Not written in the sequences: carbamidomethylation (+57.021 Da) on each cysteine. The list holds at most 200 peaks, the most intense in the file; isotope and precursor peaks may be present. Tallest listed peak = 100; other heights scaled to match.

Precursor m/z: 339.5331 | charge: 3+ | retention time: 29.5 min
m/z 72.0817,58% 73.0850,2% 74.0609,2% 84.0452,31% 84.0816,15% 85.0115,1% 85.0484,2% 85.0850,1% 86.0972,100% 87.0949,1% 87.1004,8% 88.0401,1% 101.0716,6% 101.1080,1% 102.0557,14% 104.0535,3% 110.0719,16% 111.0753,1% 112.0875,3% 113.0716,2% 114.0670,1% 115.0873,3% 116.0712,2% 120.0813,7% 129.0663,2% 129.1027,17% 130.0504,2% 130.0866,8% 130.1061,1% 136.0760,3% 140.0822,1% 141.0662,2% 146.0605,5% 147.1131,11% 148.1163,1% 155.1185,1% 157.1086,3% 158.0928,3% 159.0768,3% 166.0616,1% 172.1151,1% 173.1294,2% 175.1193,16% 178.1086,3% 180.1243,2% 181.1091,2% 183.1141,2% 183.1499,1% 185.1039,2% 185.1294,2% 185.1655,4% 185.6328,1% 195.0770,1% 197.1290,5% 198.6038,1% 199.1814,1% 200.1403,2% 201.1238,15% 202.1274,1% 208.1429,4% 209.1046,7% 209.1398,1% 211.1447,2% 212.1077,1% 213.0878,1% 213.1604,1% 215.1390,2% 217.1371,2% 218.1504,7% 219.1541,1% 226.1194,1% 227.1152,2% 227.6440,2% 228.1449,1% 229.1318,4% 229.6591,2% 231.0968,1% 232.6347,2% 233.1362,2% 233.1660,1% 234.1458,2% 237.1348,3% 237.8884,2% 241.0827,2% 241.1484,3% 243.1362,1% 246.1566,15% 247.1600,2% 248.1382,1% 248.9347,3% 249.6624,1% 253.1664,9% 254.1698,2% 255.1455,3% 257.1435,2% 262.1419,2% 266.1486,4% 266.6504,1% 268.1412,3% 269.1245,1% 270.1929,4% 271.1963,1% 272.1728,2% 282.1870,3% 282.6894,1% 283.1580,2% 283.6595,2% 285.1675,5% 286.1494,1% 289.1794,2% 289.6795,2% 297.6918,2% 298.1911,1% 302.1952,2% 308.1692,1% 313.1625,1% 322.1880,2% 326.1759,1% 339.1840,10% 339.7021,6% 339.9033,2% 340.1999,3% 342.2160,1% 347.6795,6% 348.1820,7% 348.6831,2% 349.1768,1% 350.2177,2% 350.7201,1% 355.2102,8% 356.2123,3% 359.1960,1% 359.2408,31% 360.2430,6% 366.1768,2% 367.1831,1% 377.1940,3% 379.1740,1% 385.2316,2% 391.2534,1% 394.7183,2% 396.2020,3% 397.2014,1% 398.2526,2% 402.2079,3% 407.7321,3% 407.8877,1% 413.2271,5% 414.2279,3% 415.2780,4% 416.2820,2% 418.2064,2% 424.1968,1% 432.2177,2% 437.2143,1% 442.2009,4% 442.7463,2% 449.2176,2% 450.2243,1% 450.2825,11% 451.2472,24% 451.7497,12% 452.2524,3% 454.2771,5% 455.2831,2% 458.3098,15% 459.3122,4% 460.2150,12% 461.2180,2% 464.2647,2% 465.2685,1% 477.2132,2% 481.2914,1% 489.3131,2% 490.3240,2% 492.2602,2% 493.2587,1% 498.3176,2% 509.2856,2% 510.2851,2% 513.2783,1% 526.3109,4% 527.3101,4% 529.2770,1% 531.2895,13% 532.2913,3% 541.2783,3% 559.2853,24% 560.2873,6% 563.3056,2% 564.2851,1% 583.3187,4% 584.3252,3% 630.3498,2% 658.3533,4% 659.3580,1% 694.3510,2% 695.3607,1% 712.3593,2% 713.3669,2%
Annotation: 72.0817 -> imm. V, 73.0850 -> imm. V isotope, 84.0452 -> imm. E-H2O, 85.0484 -> imm. E-H2O isotope, 86.0972 -> imm. L/I, 87.1004 -> imm. L/I isotope, 102.0557 -> a1, 112.0875 -> imm. R-NH3, 157.1086 -> y1-H2O, 158.0928 -> y1-NH3, 175.1193 -> y1, 180.1243 -> y3++, 185.1294 -> internal IA, 185.1655 -> internal VI-CO, 213.1604 -> internal VI, 228.1449 -> y2-H2O, 229.1318 -> y2-NH3, 229.6591 -> y4++, 246.1566 -> y2, 247.1600 -> y2 isotope, 268.1412 -> b2-H2O, 269.1245 -> b2-NH3, 286.1494 -> b2, 342.2160 -> y3-NH3, 359.2408 -> y3, 360.2430 -> y3 isotope, 413.2271 -> b8-NH3++, 432.2177 -> a4, 442.2009 -> b4-H2O, 458.3098 -> y4, 459.3122 -> y4 isotope, 460.2150 -> b4, 461.2180 -> b4 isotope, 531.2895 -> a5, 532.2913 -> a5 isotope, 541.2783 -> b5-H2O, 559.2853 -> b5, 560.2873 -> b5 isotope, 658.3533 -> b6, 659.3580 -> b6 isotope
Proposed sequence: ERSSVVIAR
Est. probability: 99%
Modified residues: none; Calculated mass: 1015.5774 Da; Precursor mass error: +0.0 ppm; Share of listed intensity explained: 47%; Bonds covered: 6 of 8; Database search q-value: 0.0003; Observed mass: 1015.577 Da; Order not shown by the fragments: E1-R2

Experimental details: The sample material stems from Mus musculus. Sample details: material: primary hepatocytes; genotype: liver-specific Cluh knockout. Cleaved with trypsin. How were the spectra acquired? On Q Exactive, using HCD.